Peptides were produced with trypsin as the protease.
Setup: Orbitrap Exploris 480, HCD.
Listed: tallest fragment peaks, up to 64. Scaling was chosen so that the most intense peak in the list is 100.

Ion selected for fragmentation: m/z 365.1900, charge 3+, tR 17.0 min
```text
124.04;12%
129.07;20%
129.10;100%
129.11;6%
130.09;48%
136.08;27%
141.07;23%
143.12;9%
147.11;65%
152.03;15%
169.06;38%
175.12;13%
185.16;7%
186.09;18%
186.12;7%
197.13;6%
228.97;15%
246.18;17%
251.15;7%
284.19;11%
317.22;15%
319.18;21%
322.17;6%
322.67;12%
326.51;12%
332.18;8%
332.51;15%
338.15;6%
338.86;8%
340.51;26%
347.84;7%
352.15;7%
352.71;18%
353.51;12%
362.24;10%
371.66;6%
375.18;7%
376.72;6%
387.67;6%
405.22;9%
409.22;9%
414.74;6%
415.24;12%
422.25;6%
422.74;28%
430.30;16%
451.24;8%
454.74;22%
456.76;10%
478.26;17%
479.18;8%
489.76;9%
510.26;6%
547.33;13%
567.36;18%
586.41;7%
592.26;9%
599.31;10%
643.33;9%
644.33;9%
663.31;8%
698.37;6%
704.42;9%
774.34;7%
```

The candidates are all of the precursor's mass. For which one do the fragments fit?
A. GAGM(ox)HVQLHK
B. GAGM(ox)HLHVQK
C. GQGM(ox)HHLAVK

Candidate C: GQGM(ox)HHLAVK.

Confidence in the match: secure, 99%
Ion assignments: 147.11 [y1 +K] | 246.18 [y2 +V] | 317.22 [y3 +A] | 430.30 [y4 +L] | 567.36 [y5 +H] | 284.19 [y5^2] | 704.42 [y6 +H] | 352.71 [y6^2] | 454.74 [y8^2 +GM(ox)] | 186.09 [b2 +GQ] | 129.10 [y1-18] | 130.09 [y1-17] | 422.74 [y8-64^2] | 510.26 [y9-17^2] | 169.06 [b2-17] | 479.18 [internal-GM(ox)HH]